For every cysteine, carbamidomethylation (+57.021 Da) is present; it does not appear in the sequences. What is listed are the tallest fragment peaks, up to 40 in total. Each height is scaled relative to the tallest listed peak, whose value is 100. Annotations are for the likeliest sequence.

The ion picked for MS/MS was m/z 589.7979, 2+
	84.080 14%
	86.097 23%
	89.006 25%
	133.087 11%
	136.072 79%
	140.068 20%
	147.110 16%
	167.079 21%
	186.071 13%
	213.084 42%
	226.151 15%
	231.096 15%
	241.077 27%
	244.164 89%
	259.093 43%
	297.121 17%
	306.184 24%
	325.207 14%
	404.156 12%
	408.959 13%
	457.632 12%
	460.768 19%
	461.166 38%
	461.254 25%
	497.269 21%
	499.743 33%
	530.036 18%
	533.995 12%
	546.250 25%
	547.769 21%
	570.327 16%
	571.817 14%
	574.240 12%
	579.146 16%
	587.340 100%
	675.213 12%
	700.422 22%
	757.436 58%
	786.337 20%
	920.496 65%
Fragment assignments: K-17 immonium at 84.080, L/I immonium at 86.097, Y immonium at 136.072, y1 at 147.110, a2 at 231.096, b2-18 at 241.077, y2 at 244.164, b2 at 259.093, b4-18 at 461.166, b5-18 at 574.240, y5 at 587.340, y6 at 700.422, y7 at 757.436, y8 at 920.496
ID: EEYGIETLPK
Reliability: confident, 99%
Mods: none; Formula: C53H83N11O19; Calculated monoisotopic mass: 1177.5867 Da; Error: -4.6 ppm; Backbone bonds with an ion: 6 of 9; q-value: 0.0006; Taxon: Haloferax mediterranei; Measured neutral mass: 1177.581 Da

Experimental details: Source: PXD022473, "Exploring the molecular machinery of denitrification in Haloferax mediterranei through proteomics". Organism(s): Haloferax mediterranei ATCC 33500. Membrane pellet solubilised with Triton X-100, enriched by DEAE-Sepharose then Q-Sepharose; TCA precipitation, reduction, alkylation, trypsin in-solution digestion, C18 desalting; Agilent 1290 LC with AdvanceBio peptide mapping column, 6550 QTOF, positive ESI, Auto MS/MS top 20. Recorded for this sample: strain: R-4 (ATCC 33500); material: membrane fraction (detergent micelles); genotype: wild type; treatment: anaerobic with 50 mM nitrate (denitrifying); time: 6 days anaerobic incubation; medium: 20% salt water with 0.5% yeast extract; extract: Triton X-100 solubilised membrane proteins; method: reversed-phase peptide LC, positive ESI QTOF, Auto MS/MS. Protease: trypsin. The peptide ions were fragmented by CID.